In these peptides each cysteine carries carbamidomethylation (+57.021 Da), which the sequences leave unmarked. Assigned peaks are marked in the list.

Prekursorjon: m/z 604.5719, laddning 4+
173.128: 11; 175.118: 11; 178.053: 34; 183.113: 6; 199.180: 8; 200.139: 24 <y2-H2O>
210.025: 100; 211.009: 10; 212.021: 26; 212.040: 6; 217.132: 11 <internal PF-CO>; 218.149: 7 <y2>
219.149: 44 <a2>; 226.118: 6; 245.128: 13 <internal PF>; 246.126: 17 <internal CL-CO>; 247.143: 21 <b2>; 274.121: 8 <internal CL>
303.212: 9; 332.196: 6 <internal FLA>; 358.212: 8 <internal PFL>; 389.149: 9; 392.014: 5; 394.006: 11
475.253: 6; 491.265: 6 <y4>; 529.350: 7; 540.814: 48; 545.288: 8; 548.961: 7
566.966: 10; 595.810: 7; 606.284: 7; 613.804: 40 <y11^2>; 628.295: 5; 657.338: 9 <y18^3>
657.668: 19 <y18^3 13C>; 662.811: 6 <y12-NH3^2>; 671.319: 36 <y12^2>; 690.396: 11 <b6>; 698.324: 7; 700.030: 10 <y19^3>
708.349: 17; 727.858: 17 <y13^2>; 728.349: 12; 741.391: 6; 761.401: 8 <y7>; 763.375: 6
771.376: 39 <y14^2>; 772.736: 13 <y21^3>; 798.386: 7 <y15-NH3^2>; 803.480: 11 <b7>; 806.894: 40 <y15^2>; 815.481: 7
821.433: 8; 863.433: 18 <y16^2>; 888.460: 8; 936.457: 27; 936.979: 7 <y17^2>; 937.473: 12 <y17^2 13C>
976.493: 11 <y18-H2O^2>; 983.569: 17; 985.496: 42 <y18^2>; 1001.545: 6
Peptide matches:
  VFAKPFLASLDGHRDGVNCLAK [99%]
Modifications: only the fixed ones | Theoretical neutral mass: 2414.2529 Da | Error: +2.3 ppm | Explained intensity: 52% | Backbone bonds with an ion: 14 of 21 | Measured neutral mass: 2414.258 Da | Residues whose order the peaks leave open: G12-D15, G16-N18, C19-L20, A21-K22

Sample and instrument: Organisms in this study: Homo sapiens and Mus musculus. Proteins were cut into peptides with trypsin. Acquisition was done on Q Exactive.